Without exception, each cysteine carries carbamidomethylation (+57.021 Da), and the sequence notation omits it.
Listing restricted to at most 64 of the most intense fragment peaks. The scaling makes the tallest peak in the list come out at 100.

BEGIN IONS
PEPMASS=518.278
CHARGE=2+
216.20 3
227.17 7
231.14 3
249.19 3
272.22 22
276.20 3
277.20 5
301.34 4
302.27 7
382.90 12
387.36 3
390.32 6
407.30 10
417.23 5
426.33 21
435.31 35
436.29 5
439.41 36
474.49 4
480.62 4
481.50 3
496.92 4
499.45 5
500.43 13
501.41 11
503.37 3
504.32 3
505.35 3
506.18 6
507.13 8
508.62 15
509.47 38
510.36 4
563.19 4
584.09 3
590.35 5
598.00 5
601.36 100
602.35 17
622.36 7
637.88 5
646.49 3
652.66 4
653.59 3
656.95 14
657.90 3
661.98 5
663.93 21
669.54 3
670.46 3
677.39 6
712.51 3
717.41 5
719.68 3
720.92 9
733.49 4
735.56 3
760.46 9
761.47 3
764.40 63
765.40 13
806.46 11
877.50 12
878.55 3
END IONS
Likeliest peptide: SAIYPTIDR - 0.98
Elemental formula: C46H74N12O15 | Calculated mass: 1034.5397 Da | Order not fixed by the main ion series: S1-A2, P5-R9
Fragment annotation:
b3: 272.22
y6(2+): 382.90
a4: 407.30
b4-H2O: 417.23
b4: 435.31
b4 isotope: 436.29
y7(2+): 439.41
prec-H2O(2+): 509.47
y5: 601.36
y5 isotope: 602.35
y6: 764.40
y6 isotope: 765.40
y7: 877.50
y7 isotope: 878.55

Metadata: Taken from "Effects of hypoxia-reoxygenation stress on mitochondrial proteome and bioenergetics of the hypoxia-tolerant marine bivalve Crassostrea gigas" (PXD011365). The sample is from Magallana gigas. Recorded for this sample: material: gill mitochondria; extract: phosphoprotein-enriched mitochondrial proteins. The enzyme used for digestion was trypsin. MS2 resolution: low (0.5 m/z tolerance).